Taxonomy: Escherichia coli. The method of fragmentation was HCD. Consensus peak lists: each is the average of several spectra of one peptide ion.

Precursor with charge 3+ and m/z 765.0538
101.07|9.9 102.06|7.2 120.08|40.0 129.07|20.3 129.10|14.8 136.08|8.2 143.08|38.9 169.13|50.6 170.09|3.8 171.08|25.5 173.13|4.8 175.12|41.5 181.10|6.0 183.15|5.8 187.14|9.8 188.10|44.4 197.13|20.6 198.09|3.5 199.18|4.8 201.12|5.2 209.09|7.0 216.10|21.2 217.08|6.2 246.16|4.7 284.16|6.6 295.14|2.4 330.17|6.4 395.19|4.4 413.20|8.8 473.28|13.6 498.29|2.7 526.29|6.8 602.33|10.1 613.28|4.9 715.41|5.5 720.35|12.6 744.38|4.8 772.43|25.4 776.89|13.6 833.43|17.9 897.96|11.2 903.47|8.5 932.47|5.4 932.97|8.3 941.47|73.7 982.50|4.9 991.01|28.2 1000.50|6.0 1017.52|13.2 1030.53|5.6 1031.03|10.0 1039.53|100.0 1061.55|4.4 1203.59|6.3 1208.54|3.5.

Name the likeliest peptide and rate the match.
NTPVSELITLGENMGLENLAR plus a sodium ion in place of a proton (+21.982 Da), site not determined, probability 99%

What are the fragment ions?
175.12 = y_1; 246.16 = y_2; 473.28 = y_4; 602.33 = y_5; 715.41 = y_6; 772.43 = y_7; 903.47 = y_8; 1017.52 = y_9; 613.28 = y_11²⁺; 720.35 = y_13²⁺; 776.89 = y_14²⁺; 833.43 = y_15²⁺; 897.96 = y_16²⁺; 941.47 = y_17²⁺; 991.01 = y_18²⁺; 1039.53 = y_19²⁺; 216.10 = b_2; 1000.50 = y_9-NH3; 1208.54 = y_11-NH3; 932.47 = y_17-H2O²⁺; 932.97 = y_17-NH3²⁺; 982.50 = y_18-NH3²⁺; 1030.53 = y_19-H2O²⁺; 1031.03 = y_19-NH3²⁺; 198.09 = b_2-H2O; 295.14 = b_3-H2O; 395.19 = b_4-NH3; 188.10 = a_2; 169.13 = int. PV-CO; 197.13 = int. PV; 217.08 = int. SE; 284.16 = int. PVS; 330.17 = int. SEL; 413.20 = int. PVSE; 526.29 = int. PVSEL; 102.06 = E immonium

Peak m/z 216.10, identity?
The peak at m/z 216.10 comes from b_2, that is, the first 2 residues (NT), charge 1+.

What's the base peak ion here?
It is y_19²⁺ at m/z 1039.53: the last 19 residues (PVSELITLGENMGLENLAR), charge 2+.

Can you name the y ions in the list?
y1, y2, y4, y5, y6, y7, y8, y9, y11, y13, y14, y15, y16, y17, y18 and y19.

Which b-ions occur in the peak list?
b2.